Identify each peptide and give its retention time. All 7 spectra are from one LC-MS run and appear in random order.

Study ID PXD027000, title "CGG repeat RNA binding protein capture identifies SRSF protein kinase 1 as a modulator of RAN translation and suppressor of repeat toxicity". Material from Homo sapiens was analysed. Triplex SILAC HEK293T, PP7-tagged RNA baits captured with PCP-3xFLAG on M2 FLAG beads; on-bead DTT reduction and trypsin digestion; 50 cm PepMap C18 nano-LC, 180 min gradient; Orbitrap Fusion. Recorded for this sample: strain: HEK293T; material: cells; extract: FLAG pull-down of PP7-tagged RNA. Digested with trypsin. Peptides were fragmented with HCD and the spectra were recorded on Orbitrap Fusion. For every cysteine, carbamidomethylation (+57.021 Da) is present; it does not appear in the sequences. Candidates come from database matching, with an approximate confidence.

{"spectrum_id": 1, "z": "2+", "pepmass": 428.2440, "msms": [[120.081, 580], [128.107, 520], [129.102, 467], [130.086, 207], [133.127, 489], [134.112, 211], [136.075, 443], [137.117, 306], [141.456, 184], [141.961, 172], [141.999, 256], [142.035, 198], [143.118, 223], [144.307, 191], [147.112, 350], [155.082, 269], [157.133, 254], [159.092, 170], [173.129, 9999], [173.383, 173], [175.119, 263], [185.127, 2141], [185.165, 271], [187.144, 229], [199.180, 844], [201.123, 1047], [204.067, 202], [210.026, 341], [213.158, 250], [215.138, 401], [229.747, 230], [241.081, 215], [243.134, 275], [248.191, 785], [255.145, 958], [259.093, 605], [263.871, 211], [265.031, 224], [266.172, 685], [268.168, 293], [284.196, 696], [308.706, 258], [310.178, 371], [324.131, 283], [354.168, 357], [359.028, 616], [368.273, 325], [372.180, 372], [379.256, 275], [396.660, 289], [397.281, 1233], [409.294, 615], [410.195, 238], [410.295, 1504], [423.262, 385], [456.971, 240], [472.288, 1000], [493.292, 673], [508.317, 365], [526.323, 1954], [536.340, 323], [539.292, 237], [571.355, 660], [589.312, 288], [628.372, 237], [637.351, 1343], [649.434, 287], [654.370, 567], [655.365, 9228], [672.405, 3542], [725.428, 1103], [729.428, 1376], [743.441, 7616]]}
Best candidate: SIEEIVR[+10.0083] (confidence 0.99)
What each peak is: 173.129 a2; 655.365 y5; 185.127 y1; 526.323 y4; 637.351 y5-H2O; 397.281 y3; 201.123 b2; 284.196 y2; 259.093 internal EE; 215.138 internal IE-CO; 372.180 internal IEE; 508.317 y4-H2O; 354.168 internal IEE-H2O; 243.134 internal IE; 185.165 internal IV-CO; 213.158 internal IV; 241.081 internal EE-H2O
RT: 65.8 min

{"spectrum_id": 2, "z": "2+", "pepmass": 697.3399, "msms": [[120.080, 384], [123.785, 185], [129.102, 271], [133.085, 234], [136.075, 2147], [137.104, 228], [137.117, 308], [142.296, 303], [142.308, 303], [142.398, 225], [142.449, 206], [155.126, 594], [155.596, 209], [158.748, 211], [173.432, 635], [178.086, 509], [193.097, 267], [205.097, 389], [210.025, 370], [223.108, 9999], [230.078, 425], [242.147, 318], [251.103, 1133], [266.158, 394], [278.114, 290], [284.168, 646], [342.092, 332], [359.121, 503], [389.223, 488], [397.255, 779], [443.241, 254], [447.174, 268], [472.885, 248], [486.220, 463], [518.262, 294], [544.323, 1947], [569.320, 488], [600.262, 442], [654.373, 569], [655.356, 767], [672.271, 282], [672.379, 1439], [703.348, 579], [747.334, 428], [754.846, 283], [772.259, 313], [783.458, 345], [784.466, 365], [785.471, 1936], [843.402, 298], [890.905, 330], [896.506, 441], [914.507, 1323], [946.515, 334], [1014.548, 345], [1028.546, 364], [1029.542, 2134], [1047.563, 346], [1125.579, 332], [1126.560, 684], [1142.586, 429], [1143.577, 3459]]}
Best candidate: SYNDELQFLEK[+8.0142] (confidence 0.99)
What each peak is: 223.108 a2; 1143.577 y9; 136.075 imm(Y); 1029.542 y8; 544.323 y4; 785.471 y6; 672.379 y5; 914.507 y7; 251.103 b2; 397.255 y3; 655.356 y5-NH3; 1126.560 y9-NH3; 284.168 y2; 155.126 y1; 654.373 y5-H2O; 359.121 internal NDE; 486.220 internal DELQ; 896.506 y7-H2O; 230.078 internal ND; 266.158 y2-H2O; 120.080 imm(F); 1125.579 y9-H2O; 137.117 y1-H2O; 518.262 internal ELQF; 278.114 internal YN
RT: 112.7 min

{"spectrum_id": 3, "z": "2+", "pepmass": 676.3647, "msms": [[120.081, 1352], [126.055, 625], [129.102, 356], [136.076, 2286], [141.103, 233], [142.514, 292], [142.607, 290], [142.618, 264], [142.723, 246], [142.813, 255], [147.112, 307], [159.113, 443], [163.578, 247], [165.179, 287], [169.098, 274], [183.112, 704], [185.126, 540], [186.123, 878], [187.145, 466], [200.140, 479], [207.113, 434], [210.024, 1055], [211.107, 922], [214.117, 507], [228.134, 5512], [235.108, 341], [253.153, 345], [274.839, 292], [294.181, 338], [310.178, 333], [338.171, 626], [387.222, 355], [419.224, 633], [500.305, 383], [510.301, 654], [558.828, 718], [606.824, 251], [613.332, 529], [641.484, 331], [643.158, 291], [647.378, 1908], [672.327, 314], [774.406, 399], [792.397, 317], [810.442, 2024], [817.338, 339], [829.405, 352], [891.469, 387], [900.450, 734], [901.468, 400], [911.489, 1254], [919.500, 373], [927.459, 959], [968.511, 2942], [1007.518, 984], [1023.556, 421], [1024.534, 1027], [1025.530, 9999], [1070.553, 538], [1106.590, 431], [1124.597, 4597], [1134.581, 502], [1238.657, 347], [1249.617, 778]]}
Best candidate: LNVGGTYFLTTR[+10.0083] (confidence 0.99)
What each peak is: 1025.530 y9; 228.134 b2; 1124.597 y10; 968.511 y8; 136.076 imm(Y); 810.442 y6; 647.378 y5; 120.081 imm(F); 911.489 y7; 1007.518 y9-H2O; 211.107 b2-NH3; 186.123 internal NV-CO; 185.126 y1; 214.117 internal NV; 200.140 a2; 1106.590 y10-H2O; 500.305 y4; 387.222 y3; 1238.657 y11; 310.178 b3-NH3
RT: 110.6 min

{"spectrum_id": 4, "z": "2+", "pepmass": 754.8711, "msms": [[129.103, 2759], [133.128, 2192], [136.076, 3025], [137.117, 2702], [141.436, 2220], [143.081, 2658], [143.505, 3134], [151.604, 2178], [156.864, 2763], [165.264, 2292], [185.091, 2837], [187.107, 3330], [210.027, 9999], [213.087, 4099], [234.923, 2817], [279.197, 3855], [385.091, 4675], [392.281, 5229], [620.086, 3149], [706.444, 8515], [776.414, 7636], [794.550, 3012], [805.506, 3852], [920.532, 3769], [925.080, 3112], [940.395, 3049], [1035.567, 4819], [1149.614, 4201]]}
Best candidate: ETENDDVTNVIQK[+4.0251] (confidence 0.99)
What each peak is: 706.444 y6; 392.281 y3; 1035.567 y9; 1149.614 y10; 213.087 b2-H2O; 279.197 y2; 805.506 y7; 920.532 y8; 133.128 y1-H2O
RT: 70.9 min

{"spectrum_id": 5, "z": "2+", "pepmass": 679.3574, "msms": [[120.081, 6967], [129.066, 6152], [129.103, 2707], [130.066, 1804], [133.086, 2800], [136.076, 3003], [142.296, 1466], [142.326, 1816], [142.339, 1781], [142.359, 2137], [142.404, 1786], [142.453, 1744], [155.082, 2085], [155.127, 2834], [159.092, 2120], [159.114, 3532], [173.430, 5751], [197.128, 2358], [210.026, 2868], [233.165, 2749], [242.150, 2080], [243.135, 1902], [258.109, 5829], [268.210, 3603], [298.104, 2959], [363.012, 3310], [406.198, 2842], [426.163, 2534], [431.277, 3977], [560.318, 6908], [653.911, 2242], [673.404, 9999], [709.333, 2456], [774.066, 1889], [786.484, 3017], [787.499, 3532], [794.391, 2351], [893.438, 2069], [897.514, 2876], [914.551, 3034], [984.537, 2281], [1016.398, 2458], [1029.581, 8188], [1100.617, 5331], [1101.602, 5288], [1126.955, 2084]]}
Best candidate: GAEADQIIEYLK[+8.0142] (confidence 0.99)
What each peak is: 673.404 y5; 1029.581 y8; 560.318 y4; 129.066 b2; 258.109 b3; 1100.617 y9; 431.277 y3; 268.210 y2; 914.551 y7; 786.484 y6; 136.076 imm(Y); 897.514 y7-NH3; 406.198 internal IEY; 155.127 y1; 426.163 b5-H2O; 242.150 internal QI; 243.135 internal IE
RT: 122.7 min

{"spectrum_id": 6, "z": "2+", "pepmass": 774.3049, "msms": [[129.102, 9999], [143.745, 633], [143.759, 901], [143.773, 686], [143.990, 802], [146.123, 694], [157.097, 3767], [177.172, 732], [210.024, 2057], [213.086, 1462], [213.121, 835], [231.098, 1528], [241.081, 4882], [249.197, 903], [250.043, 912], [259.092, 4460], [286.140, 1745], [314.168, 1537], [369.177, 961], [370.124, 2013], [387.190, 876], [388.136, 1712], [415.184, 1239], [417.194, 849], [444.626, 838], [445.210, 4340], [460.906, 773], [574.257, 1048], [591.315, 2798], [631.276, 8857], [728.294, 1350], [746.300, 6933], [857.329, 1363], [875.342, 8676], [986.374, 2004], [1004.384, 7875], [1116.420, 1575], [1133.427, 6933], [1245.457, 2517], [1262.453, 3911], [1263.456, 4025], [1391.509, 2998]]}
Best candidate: GVEEEEEDGEMR[+10.0083]E (confidence 0.99)
What each peak is: 129.102 a2; 631.276 y5; 875.342 y7; 1004.384 y8; 746.300 y6; 1133.427 y9; 241.081 internal EE-H2O; 259.092 internal EE; 445.210 y3; 1263.456 y10 iso1; 1262.453 y10; 157.097 b2; 1391.509 y11; 1245.457 y10-NH3; 370.124 internal EEE-H2O; 986.374 y8-H2O; 286.140 b3; 388.136 internal EEE; 314.168 y2; 231.098 internal EE-CO; 857.329 y7-H2O; 728.294 y6-H2O; 415.184 b4; 574.257 y4; 387.190 a4
RT: 56.0 min

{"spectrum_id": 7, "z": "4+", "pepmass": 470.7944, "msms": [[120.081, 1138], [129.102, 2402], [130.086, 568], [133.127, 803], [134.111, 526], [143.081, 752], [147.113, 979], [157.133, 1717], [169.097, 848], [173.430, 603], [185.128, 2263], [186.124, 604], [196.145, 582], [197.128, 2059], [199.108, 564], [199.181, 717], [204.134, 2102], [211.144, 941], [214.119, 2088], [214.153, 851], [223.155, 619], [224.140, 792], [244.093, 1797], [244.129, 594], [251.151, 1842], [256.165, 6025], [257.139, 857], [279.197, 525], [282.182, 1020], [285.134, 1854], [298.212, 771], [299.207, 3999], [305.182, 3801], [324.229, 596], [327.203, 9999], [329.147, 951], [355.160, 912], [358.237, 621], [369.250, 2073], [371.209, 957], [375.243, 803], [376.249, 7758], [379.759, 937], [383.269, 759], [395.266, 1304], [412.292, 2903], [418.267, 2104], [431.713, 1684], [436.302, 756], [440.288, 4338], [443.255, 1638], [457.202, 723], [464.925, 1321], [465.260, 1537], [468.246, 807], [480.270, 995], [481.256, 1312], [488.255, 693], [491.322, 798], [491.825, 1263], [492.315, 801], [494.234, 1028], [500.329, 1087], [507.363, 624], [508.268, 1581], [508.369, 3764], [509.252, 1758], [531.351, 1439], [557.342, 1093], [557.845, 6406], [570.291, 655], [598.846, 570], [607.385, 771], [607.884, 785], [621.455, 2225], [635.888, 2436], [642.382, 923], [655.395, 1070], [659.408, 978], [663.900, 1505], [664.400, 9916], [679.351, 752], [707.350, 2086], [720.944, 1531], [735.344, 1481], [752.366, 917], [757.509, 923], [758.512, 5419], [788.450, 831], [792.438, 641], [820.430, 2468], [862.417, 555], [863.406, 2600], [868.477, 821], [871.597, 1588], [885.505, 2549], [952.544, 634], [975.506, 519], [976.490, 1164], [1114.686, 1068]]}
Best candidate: LAAAILGGVDQIHIK[+4.0251]PGAK[+4.0251] (confidence 0.99)
What each peak is: 327.203 b4; 664.400 y13++; 376.249 y4; 557.845 y10++; 256.165 b3; 758.512 y7; 440.288 b5; 299.207 a4; 508.369 y5; 412.292 a5; 635.888 y12++; 185.128 b2; 621.455 y6; 214.119 internal AAA; 369.250 internal AAIL; 251.151 internal IH; 244.093 internal DQ; 157.133 a2; 871.597 y8; 720.944 y14++; 500.329 y9++; 655.395 y13-H2O++; 1114.686 y10; 494.234 internal DQIH; 329.147 internal GGVD; 379.759 y7++; 133.127 y1-H2O; 298.212 internal AIL; 383.269 internal HIK[+4.0251]; 436.302 y8++; 143.081 internal AA; 358.237 y4-H2O; 223.155 internal IH-CO; 134.111 y1-NH3; 279.197 y3
RT: 96.9 min